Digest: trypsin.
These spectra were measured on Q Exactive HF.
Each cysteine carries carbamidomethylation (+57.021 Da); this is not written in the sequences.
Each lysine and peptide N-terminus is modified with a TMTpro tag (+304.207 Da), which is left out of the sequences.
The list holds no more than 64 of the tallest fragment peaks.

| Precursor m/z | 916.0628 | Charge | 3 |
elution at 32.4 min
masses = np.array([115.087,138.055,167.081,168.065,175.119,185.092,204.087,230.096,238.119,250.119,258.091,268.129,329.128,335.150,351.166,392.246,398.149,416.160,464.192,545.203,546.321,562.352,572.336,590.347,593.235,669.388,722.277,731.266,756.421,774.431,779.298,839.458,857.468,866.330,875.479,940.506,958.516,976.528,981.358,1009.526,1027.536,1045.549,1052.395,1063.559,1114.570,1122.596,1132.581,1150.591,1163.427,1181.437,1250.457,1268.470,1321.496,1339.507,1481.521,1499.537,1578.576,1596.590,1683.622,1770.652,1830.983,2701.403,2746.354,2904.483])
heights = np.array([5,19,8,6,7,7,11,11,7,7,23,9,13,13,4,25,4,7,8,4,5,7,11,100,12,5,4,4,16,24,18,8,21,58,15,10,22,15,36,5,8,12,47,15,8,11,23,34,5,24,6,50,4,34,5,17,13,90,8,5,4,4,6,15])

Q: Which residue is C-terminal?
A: That is arginine (R).

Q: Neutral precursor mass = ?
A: The expression (m/z − 1.00728) × 3 evaluates to 2745.167 Da.

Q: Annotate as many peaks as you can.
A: 590.347 (b3) | 1596.590 (y14) | 866.330 (y7) | 1268.470 (y11) | 1052.395 (y9) | 981.358 (y8) | 1150.591 (b9) | 1339.507 (y12) | 392.246 (b1) | 774.431 (b5) | 1181.437 (y10) | 1132.581 (b9-H2O) | 258.091 (int(PC)) | 958.516 (b7-H2O) | 857.468 (b6-H2O) | 779.298 (y6) | 1499.537 (y13) | 756.421 (b5-H2O) | 1063.559 (b8) | 976.528 (b7) | 875.479 (b6) | 329.128 (int(PCA)) | 335.150 (y2) | 1578.576 (y14-H2O) | 1045.549 (b8-H2O) | 593.235 (y4) | 230.096 (int(PC-CO)) | 572.336 (b3-H2O) | 1122.596 (a9) | 464.192 (y3) | 1683.622 (y15) | 167.081 (int(PS-H2O)) | 416.160 (int(SPCA)) | 185.092 (int(PS)) | 175.119 (y1) | 562.352 (a3) | 1250.457 (y11-H2O) | 1770.652 (y16) | 1163.427 (y10-H2O) | 669.388 (b4-H2O) | 1481.521 (y13-H2O) | 1321.496 (y12-H2O) | 545.203 (int(PCASE)) | 722.277 (y5)

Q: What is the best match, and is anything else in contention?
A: SPTPSTTSSPCASEADSGEEECR
Confidence: 0.99